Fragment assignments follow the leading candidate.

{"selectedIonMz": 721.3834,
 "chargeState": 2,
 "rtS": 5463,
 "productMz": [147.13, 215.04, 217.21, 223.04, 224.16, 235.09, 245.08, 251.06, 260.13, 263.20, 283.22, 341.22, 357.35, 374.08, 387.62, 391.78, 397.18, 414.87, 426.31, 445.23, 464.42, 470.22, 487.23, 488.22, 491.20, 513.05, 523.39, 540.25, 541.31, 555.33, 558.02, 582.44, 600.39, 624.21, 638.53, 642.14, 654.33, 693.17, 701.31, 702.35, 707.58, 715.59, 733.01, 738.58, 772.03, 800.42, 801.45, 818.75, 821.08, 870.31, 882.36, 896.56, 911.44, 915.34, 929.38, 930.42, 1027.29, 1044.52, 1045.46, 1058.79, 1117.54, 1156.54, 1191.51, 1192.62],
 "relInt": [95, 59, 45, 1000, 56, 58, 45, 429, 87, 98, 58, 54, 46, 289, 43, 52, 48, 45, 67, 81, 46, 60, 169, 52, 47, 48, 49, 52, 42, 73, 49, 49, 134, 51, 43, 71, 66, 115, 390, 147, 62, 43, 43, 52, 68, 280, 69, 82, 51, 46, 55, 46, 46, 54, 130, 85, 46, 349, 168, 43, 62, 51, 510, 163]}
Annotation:
  147.13 y1
  260.13 y2
  374.08 y3
  487.23 y4
  600.39 y5
  701.31 y6
  800.42 y7
  929.38 y8
  1044.52 y9
  1191.51 y10
  251.06 b2
  513.05 b4
  642.14 b5
  470.22 y4-NH3
  582.44 y5-H2O
  911.44 y8-H2O
  624.21 b5-H2O
  223.04 a2
  488.22 y4 M+1
  702.35 y6 M+1
  801.45 y7 M+1
  930.42 y8 M+1
  1045.46 y9 M+1
  1192.62 y10 M+1
ID: SYFDEVTLLNIK [0.99]
Modified residues: none
Share of listed intensity explained: 68%
Cleavages seen: 10 of 11
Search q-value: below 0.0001
Source protein: ABC transporter, ATP-binding protein (HMPREF0389_00895, D6GQC0)
Location: 204-215
Species: Filifactor alocis

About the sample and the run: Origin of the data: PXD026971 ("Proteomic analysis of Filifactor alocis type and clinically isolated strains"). The sample is from Filifactor alocis. Conditions of this sample: material: cells; medium: fastidious anaerobe agar; time: 3 days; extract: tryptic digest (PreOmics iST). Protease used: trypsin. Run on Orbitrap Fusion, fragmented with HCD. Low-resolution MS/MS; allow 0.5 m/z on fragment masses.